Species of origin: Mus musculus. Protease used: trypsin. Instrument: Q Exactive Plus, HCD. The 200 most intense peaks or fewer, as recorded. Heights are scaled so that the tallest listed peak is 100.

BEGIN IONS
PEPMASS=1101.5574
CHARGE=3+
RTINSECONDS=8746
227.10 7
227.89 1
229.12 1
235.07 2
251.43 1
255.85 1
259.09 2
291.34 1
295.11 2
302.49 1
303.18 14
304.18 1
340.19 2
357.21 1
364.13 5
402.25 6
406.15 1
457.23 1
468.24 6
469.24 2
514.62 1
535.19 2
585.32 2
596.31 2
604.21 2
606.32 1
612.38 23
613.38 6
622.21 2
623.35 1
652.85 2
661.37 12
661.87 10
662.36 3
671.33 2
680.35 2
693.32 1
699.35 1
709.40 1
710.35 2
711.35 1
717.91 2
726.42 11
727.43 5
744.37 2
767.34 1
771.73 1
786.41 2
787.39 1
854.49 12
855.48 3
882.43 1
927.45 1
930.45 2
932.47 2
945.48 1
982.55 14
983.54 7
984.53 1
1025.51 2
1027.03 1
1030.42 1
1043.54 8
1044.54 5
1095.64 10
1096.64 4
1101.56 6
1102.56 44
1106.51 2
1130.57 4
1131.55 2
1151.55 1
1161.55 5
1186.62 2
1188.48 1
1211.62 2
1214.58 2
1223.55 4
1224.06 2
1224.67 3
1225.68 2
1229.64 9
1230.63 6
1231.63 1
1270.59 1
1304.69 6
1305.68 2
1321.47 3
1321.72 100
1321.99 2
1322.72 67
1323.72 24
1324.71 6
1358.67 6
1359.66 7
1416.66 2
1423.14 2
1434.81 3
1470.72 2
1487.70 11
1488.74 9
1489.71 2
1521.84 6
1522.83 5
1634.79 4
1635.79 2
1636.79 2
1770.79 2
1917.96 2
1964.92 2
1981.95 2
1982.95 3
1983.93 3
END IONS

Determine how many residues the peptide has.
The peptide is 29 residues long.

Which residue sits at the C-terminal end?
That is arginine (R).

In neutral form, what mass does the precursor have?
A neutral mass of 3301.650 Da follows from (m/z − 1.00728) × 3.

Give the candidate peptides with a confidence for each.
* KLDLDNSGSLSVEEFM(+15.99)SLPELQQNPLVQR: 99%

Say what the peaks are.
227.10 -> internal-PE | 229.12 -> internal-LD | 235.07 -> internal-M(+15.99)S | 259.09 -> internal-EE | 295.11 -> internal-FM(+15.99) | 303.18 -> y2 | 304.18 -> y2 iso1 | 340.19 -> b3-NH3 | 357.21 -> b3 | 402.25 -> y3 | 457.23 -> internal-LDLD | 468.24 -> internal-PELQ | 469.24 -> internal-PELQ iso1 | 585.32 -> b5 | 596.31 -> internal-PELQQ | 606.32 -> b12-H2O^2 | 612.38 -> y5 | 613.38 -> y5 iso1 | 652.85 -> y11-NH3^2 | 661.37 -> y11^2 | 661.87 -> y11^2 iso1 | 662.36 -> y11^2 iso2 | 671.33 -> b13-NH3^2 | 699.35 -> b6 | 709.40 -> y6-NH3 | 710.35 -> internal-PELQQN | 711.35 -> internal-PELQQN iso1 | 717.91 -> y12^2 | 726.42 -> y6 | 727.43 -> y6 iso1 | 744.37 -> b14^2 | 786.41 -> b7 | 854.49 -> y7 | 930.45 -> b9 | 982.55 -> y8 | 1025.51 -> b10-H2O | 1043.54 -> b10 | 1044.54 -> b10 iso1 | 1095.64 -> y9 | 1096.64 -> y9 iso1 | 1101.56 -> precursor^3 | 1130.57 -> b11 | 1211.62 -> b12-H2O | 1224.67 -> y10 | 1225.68 -> y10 iso1 | 1229.64 -> b12 | 1230.63 -> b12 iso1 | 1231.63 -> b12 iso2 | 1304.69 -> y11-NH3 | 1321.72 -> y11 | 1322.72 -> y11 iso1 | 1323.72 -> y11 iso2 | 1358.67 -> b13 | 1359.66 -> y24^2 | 1434.81 -> y12 | 1470.72 -> b14-NH3 | 1487.70 -> b14 | 1521.84 -> y13 | 1522.83 -> y13 iso1 | 1634.79 -> b15 | 1635.79 -> b15 iso1 | 1636.79 -> b15 iso2 | 1964.92 -> b18-NH3 | 1981.95 -> b18 | 1982.95 -> b18 iso1 | 1983.93 -> b18 iso2

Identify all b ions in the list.
b3, b5, b6, b7, b9, b10, b11, b12, b13, b14, b15 and b18.

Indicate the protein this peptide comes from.
Calcineurin subunit B type 1 (Ppp3r1, Q63810), residues 29 to 57.